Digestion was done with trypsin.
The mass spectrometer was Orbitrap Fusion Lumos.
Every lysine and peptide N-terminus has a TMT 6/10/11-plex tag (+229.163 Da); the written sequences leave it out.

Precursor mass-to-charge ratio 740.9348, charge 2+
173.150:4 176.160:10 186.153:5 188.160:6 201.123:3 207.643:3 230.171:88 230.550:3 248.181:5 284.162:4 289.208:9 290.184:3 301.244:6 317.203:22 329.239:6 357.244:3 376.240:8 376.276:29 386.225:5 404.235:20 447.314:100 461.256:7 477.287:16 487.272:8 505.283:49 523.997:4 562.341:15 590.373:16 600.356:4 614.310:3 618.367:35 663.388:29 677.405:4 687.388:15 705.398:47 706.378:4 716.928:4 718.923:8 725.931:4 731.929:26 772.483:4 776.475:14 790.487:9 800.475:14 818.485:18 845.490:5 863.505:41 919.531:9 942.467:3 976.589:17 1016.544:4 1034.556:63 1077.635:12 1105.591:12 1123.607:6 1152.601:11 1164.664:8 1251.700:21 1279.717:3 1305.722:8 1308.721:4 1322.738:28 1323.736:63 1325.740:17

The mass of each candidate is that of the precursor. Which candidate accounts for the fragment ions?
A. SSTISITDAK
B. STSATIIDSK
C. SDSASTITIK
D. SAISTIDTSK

SSTISITDAK, candidate A. Matching b and y ions: 18 for A, 6 for B, 4 for C and 4 for D.

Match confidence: almost certain, 99%
Annotated peaks: 376.276 [y1 +K] | 447.314 [y2 +A] | 562.341 [y3 +D] | 663.388 [y4 +T] | 776.475 [y5 +I] | 863.505 [y6 +S] | 976.589 [y7 +I] | 1077.635 [y8 +T] | 1164.664 [y9 +S] | 317.203 [b1 +S] | 404.235 [b2 +S] | 505.283 [b3 +T] | 618.367 [b4 +I] | 705.398 [b5 +S] | 818.485 [b6 +I] | 919.531 [b7 +T] | 1034.556 [b8 +D] | 1105.591 [b9 +A] | 845.490 [y6-H2O] | 386.225 [b2-H2O] | 487.272 [b3-H2O] | 600.356 [b4-H2O] | 687.388 [b5-H2O] | 800.475 [b6-H2O] | 1016.544 [b8-H2O] | 289.208 [a1] | 376.240 [a2] | 477.287 [a3] | 590.373 [a4] | 677.405 [a5] | 790.487 [a6] | 731.929 [precursor-H2O(2+)] | 201.123 [internal-IS] | 230.171 [intact tag]